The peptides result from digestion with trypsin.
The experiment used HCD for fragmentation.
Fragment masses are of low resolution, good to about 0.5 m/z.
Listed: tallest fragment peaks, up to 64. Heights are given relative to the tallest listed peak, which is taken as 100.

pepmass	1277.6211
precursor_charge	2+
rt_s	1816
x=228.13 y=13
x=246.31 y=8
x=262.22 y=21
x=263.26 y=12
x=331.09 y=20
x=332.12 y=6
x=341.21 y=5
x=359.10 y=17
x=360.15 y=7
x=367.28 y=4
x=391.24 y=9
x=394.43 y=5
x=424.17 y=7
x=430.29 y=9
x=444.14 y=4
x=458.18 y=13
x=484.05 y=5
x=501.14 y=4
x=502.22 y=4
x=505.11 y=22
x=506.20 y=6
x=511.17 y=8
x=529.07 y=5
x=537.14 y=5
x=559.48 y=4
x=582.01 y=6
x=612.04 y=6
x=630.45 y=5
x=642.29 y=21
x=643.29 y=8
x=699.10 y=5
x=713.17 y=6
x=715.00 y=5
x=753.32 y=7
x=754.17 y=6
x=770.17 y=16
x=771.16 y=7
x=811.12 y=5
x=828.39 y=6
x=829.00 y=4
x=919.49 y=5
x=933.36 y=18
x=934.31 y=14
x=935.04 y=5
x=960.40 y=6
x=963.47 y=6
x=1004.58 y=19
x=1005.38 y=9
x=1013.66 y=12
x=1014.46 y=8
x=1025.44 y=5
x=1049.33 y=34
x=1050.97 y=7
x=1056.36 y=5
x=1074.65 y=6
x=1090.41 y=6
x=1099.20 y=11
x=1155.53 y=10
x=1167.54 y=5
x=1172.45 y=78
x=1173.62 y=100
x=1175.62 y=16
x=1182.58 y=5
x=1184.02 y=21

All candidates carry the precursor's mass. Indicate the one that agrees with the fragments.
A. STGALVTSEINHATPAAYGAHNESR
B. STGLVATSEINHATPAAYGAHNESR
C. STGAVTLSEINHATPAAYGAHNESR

The answer is STGLVATSEINHATPAAYGAHNESR, option B. b and y ions that find a matching peak: 19 for A, 21 for B and 16 for C.

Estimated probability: 99%
Annotation: y11 = 1172.45; y20^2+ = 1049.33; y4 = 505.11; y23^2+ = 1184.02; y2 = 262.22; y5 = 642.29; a4 = 331.09; y9 or y19-H2O^2+ = 1004.58; y8 = 933.36; b4 = 359.10; y7 = 770.17; b3-H2O = 228.13; b5 = 458.18; y19^2+ = 1013.66; y11-NH3 or y22^2+ = 1155.53; y3 = 391.24; a5 = 430.29; b6-H2O = 511.17; y5 isotope = 643.29; y7 isotope = 771.16; y7-NH3 = 753.32; b9-H2O = 828.39; y6 = 713.17; y4 isotope = 506.20; b6 = 529.07; b7 = 630.45; a12 = 1182.58; b11-NH3 = 1056.36; b4-H2O = 341.21; y17^2+ = 919.49; a6 = 501.14